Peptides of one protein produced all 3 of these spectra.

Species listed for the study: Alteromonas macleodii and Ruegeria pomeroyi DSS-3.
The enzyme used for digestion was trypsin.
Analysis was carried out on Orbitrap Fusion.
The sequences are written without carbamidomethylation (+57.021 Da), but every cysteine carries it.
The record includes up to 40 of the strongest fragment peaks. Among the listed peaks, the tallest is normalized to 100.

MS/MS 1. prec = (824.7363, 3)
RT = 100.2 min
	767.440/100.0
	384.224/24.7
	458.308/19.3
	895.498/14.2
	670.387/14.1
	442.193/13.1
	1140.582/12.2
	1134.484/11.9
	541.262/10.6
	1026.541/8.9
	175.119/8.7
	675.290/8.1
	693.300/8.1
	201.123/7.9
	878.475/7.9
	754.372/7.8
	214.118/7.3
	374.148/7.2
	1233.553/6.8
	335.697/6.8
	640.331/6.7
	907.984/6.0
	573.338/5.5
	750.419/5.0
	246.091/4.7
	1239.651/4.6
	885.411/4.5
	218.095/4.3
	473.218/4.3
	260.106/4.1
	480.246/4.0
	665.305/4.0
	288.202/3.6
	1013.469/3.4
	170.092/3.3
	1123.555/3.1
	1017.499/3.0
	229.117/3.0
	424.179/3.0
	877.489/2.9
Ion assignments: 175.119 -> y1 | 288.202 -> y2 | 458.308 -> y4 | 573.338 -> y5 | 670.387 -> y6 | 335.697 -> y6^2+ | 767.440 -> y7 | 384.224 -> y7^2+ | 895.498 -> y8 | 1026.541 -> y9 | 1140.582 -> y10 | 1239.651 -> y11 | 214.118 -> b3 | 374.148 -> b4 | 473.218 -> b5 | 693.300 -> b7 | 1134.484 -> b12 | 1233.553 -> b13 | 750.419 -> y7-NH3 | 877.489 -> y8-H2O | 878.475 -> y8-NH3 | 1123.555 -> y10-NH3 | 675.290 -> b7-H2O | 665.305 -> a7 | 201.123 -> EV-CO internal | 218.095 -> NM-CO internal | 229.117 -> EV internal | 246.091 -> NM internal | 260.106 -> CV internal | 442.193 -> PGSAE internal | 480.246 -> PPDAV internal | 541.262 -> PGSAEV internal
Possible peptides:
  GVGCVGYPGSAEVVNMQPPDAVIR [very high, 99%]

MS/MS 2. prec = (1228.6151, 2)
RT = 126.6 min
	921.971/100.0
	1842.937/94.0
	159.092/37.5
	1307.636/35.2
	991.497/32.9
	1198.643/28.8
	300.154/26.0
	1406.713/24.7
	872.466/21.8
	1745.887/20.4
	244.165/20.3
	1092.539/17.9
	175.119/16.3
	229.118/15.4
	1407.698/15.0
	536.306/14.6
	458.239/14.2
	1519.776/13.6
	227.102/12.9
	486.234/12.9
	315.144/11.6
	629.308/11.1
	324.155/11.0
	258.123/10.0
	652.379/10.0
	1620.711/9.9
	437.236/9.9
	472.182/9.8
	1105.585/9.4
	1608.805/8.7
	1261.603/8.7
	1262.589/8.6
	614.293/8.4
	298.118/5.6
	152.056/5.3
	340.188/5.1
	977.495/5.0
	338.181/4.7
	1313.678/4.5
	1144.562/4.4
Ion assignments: 175.119 -> y1 | 338.181 -> y2 | 991.497 -> y7 | 1092.539 -> y8 | 1307.636 -> y10 | 1406.713 -> y11 | 1519.776 -> y12 | 1745.887 -> y14 | 1842.937 -> y15 | 921.971 -> y15^2+ | 229.118 -> b2 | 300.154 -> b3 | 486.234 -> b4 | 614.293 -> b5 | 977.495 -> y16-NH3^2+ | 458.239 -> a4 | 227.102 -> PE internal | 258.123 -> AW internal | 315.144 -> WQ internal | 324.155 -> PPE internal | 340.188 -> PEI internal | 437.236 -> PPEI internal | 536.306 -> PPEIV internal | 159.092 -> imm(W)
Possible peptides:
  IDAWQPPEIVSQTPWQEIYR [very high, 99%]

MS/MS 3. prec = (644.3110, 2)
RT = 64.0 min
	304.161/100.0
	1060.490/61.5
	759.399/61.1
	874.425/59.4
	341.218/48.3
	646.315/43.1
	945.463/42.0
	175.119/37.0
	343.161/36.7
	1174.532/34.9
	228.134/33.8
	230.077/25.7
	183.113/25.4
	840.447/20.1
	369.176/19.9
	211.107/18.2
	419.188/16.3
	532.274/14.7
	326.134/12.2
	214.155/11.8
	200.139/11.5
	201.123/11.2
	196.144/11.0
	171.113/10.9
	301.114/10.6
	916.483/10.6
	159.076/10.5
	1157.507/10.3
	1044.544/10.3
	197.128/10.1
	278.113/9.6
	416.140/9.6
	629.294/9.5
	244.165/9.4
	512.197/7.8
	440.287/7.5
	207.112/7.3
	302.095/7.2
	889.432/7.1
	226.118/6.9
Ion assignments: 175.119 -> y1 | 304.161 -> y2 | 419.188 -> y3 | 532.274 -> y4 | 646.315 -> y5 | 759.399 -> y6 | 874.425 -> y7 | 945.463 -> y8 | 1060.490 -> y9 | 1174.532 -> y10 | 228.134 -> b2 | 343.161 -> b3 | 629.294 -> y5-NH3 | 1157.507 -> y10-NH3 | 211.107 -> b2-NH3 | 326.134 -> b3-NH3 | 512.197 -> b5-NH3 | 200.139 -> a2 | 230.077 -> ND internal | 301.114 -> NDA internal | 302.095 -> DAD internal | 341.218 -> LNI internal | 416.140 -> NDAD internal
Possible peptides:
  INDADLNIDER [very high, 99%]

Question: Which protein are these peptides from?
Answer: Dihydroxy-acid dehydratase, putative (SPO2410, Q5LQS8, Ruegeria pomeroyi).

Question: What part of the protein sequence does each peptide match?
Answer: INDADLNIDER (437-447), GVGCVGYPGSAEVVNMQPPDAVIR (454-477), IDAWQPPEIVSQTPWQEIYR (544-563).

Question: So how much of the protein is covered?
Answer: In residues: 55 of 593, or 9%.